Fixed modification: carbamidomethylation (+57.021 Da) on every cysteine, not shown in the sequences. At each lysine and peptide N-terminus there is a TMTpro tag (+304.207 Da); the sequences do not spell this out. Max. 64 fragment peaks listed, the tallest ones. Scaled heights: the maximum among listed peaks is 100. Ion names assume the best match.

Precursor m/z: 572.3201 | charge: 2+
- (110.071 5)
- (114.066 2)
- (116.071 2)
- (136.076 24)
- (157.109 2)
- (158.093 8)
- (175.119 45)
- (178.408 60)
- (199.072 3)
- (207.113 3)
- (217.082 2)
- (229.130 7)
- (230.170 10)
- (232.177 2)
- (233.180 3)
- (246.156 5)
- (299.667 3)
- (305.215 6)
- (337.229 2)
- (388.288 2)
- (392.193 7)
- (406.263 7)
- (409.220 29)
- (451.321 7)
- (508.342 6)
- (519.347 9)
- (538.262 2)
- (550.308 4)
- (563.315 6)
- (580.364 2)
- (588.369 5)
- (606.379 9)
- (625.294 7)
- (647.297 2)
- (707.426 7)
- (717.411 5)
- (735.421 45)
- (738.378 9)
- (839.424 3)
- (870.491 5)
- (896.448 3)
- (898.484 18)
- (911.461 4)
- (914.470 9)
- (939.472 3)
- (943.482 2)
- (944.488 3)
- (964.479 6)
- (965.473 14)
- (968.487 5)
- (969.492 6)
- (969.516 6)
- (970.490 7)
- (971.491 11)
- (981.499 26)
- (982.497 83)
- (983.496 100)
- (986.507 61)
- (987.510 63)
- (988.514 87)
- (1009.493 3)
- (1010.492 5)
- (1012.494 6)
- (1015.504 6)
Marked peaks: [(175.119, "y1"), (246.156, "y2"), (409.220, "y3"), (538.262, "y4"), (625.294, "y5"), (738.378, "y6"), (406.263, "b1"), (519.347, "b2"), (606.379, "b3"), (735.421, "b4"), (898.484, "b5"), (969.516, "b6"), (157.109, "y1-H2O"), (158.093, "y1-NH3"), (229.130, "y2-NH3"), (392.193, "y3-NH3"), (588.369, "b3-H2O"), (717.411, "b4-H2O"), (707.426, "a4"), (870.491, "a5"), (563.315, "prec-H2O 2+"), (136.076, "imm Y"), (305.215, "whole tag")]
Call: TLSEYAR, 99%
Calculated mass: 1142.6256 Da
Mass error: +0.0 ppm
Matched intensity: 30%
Backbone bonds with an ion: 6 of 6
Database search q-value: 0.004
Observed mass: 1142.626 Da

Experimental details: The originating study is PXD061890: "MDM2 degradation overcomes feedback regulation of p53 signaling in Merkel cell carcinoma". Species of origin: Homo sapiens. The peptides result from digestion with trypsin. Instrument and fragmentation method: Orbitrap Fusion Lumos, HCD.